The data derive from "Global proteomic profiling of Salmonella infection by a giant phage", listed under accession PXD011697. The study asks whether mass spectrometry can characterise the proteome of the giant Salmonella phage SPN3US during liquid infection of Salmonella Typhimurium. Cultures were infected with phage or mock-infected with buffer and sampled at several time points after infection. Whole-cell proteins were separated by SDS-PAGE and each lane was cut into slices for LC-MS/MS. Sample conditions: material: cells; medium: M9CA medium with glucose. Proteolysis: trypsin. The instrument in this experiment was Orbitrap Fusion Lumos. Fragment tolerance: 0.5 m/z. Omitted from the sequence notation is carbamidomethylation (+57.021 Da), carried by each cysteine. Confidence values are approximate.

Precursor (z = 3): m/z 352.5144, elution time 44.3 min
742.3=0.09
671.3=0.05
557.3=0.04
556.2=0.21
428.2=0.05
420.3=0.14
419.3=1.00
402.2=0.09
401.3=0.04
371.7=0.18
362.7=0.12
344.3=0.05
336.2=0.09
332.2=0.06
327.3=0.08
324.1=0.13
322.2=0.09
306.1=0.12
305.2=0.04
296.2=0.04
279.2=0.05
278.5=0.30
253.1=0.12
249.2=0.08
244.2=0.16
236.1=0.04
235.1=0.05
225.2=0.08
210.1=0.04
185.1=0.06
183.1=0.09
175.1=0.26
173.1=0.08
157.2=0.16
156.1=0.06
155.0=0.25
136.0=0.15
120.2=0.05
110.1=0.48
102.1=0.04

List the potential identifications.
EAIADHPFR
Estimated confidence: 0.99

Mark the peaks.
419.3 y3 | 110.1 Imm-H | 278.5 y4++ | 175.1 y1 | 556.2 y4 | 371.7 y6++ | 157.2 y1-H2O | 420.3 y3 iso1 | 362.7 y6-H2O++ | 336.2 y5++ | 322.2 y2 | 402.2 y3-NH3 | 742.3 y6 | 183.1 b2-H2O | 173.1 a2 | 327.3 y5-H2O++ | 671.3 y5 | 428.2 y7++ | 120.2 Imm-F | 102.1 a1 | 210.1 y3++ | 557.3 y4 iso1 | 305.2 y2-NH3 | 296.2 b3-H2O | 401.3 y3-H2O

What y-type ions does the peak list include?
y1, y2, y3, y4, y5, y6 and y7.

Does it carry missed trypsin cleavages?
It has none.

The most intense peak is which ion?
The peak at m/z 419.3 comes from y3, that is, the last 3 residues (PFR), charge 1+.